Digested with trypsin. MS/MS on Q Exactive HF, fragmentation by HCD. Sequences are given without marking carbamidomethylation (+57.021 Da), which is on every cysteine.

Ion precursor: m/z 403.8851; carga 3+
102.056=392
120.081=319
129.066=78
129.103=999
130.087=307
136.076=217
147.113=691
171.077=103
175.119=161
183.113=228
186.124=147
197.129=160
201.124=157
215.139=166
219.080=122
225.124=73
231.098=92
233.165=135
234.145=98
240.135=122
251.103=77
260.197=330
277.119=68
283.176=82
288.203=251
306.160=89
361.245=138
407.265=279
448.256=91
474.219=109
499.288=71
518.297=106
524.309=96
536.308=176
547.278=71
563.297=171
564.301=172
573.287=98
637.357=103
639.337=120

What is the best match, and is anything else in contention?
VKETDTEFLK
P(correct): 99%

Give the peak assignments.
102.056 = imm E | 120.081 = imm F | 129.103 = y1-H2O | 130.087 = y1-NH3 | 147.113 = y1 | 260.197 = y2 | 407.265 = y3 | 474.219 = internal-KETD | 518.297 = y4-H2O | 536.308 = y4 | 547.278 = y9-NH3^2 | 573.287 = b5 | 637.357 = y5

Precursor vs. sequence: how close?
Expected m/z 403.8836; deviation +3.8 ppm.